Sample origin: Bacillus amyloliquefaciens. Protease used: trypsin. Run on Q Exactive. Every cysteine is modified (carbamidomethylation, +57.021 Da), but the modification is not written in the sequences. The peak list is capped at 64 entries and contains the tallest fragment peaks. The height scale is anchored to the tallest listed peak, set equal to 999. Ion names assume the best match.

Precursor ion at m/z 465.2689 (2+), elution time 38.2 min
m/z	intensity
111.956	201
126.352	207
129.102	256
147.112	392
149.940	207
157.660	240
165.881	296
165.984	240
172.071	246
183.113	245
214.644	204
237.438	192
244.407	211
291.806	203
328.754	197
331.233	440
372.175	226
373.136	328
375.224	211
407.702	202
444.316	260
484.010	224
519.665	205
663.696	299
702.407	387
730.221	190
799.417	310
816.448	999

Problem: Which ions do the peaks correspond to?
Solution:
* 129.102 = y1-H2O
* 147.112 = y1
* 331.233 = y3
* 372.175 = internal EEL
* 373.136 = internal NEE
* 444.316 = y4
* 702.407 = y6
* 799.417 = y7-NH3
* 816.448 = y7

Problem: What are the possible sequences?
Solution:
1. INEELALK: very strong

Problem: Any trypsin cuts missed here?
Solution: None present.

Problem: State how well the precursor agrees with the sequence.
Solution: Calculated m/z 465.2687 implies an error of +0.3 ppm.